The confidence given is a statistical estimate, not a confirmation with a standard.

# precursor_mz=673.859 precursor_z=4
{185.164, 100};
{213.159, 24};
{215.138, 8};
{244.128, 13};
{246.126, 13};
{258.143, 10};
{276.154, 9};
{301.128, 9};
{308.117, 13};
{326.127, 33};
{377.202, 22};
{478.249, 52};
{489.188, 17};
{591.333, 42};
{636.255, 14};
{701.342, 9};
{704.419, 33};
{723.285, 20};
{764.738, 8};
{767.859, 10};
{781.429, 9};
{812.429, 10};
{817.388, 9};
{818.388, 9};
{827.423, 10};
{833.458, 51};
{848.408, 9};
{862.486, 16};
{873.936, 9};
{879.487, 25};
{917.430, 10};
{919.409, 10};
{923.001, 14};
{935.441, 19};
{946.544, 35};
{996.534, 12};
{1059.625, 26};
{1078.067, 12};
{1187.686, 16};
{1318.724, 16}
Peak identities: [(185.164, "a2"), (478.249, "y4"), (833.458, "y7"), (591.333, "y5"), (946.544, "y8"), (326.127, "int. GMH"), (704.419, "y6"), (1059.625, "y9"), (879.487, "y15²⁺"), (213.159, "b2"), (377.202, "y3"), (935.441, "b8"), (489.188, "int. GMHY"), (1187.686, "y10"), (1318.724, "y11"), (923.001, "y16²⁺"), (244.128, "int. DK"), (1078.067, "y18²⁺"), (996.534, "y17²⁺"), (917.430, "b8-H2O"), (827.423, "y21³⁺"), (258.143, "y2-H2O"), (701.342, "b6"), (848.408, "b7"), (781.429, "y13²⁺"), (276.154, "y2"), (817.388, "b14²⁺"), (301.128, "int. HY"), (873.936, "b15²⁺"), (215.138, "int. IT"), (764.738, "y19³⁺")]
Leading candidate: VIGMHYFSPVDKMQLLEIITTEK (99%)
Elemental formula: C123H198N28O35S2
Explained intensity: 85%
Protein's organism: Homo sapiens
Precursor neutral mass: 2691.407 Da
Residues whose order the peaks leave open: V1-I2, G3-M4, P9-V10, D11-K12, E22-K23

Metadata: The study covers Homo sapiens and Mus musculus. The proteins had been digested by trypsin. Instrument for these spectra: Q Exactive.